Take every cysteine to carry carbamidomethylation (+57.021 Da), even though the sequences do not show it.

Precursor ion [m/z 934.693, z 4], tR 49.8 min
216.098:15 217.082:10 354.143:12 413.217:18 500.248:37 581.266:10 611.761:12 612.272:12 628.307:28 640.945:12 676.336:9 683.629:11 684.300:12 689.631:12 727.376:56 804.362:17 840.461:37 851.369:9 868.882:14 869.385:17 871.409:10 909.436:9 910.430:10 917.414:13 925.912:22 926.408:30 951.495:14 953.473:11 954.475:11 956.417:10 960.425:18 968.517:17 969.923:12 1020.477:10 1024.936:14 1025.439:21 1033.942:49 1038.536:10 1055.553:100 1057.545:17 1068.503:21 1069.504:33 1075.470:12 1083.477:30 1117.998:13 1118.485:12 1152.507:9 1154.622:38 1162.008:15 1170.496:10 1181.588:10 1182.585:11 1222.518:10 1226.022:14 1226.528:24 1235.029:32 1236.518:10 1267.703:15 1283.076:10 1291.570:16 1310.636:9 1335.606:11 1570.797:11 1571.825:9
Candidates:
- ASDESNKHSHEIGSQENSEVSSELVSQIVQSHEK (99%)
Chemical formula: C152H243N47O63 | Theoretical neutral mass: 3734.7256 Da | Intensity explained: 74% | Backbone bonds with an ion: 19 of 33 | Neutral mass: 3734.743 Da | Order not fixed by the main ion series: A1-H8, H10-E11, G13-Q15, S18-E19, H32-K34
Assigned peaks: {"1055.553": "y9", "727.376": "y6", "1033.942": "b19²⁺", "1154.622": "y10", "840.461": "y7", "500.248": "y4", "1235.029": "b23²⁺", "926.408": "b17²⁺ iso1", "1083.477": "b20²⁺", "628.307": "y5", "1226.528": "b23-NH3²⁺", "925.912": "b17²⁺", "1025.439": "b19-NH3²⁺", "413.217": "y3", "960.425": "b18-H2O²⁺", "968.517": "y8", "869.385": "b8", "804.362": "b15²⁺", "1291.570": "b24²⁺", "1162.008": "b22-NH3²⁺", "216.098": "internal SQ", "1267.703": "y11", "951.495": "y8-NH3", "1226.022": "b23-H2O²⁺", "1024.936": "b19-H2O²⁺", "868.882": "b16²⁺", "1117.998": "b21-H2O²⁺", "611.761": "b11²⁺", "1075.470": "b10-H2O", "1118.485": "b21-NH3²⁺", "354.143": "internal SHE", "689.631": "b19³⁺", "1335.606": "b12", "1222.518": "b11", "1038.536": "y9-NH3", "217.082": "internal ES", "1170.496": "b22²⁺", "956.417": "b9", "851.369": "b8-H2O"}

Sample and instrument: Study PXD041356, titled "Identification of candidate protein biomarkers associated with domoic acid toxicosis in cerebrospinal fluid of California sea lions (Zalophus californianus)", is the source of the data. organism=Zalophus californianus. Conditions of this sample: material: cerebrospinal fluid; setting: stranded animals in rehabilitation, collected post-mortem. Digest: trypsin. Data were collected on Orbitrap Fusion Lumos.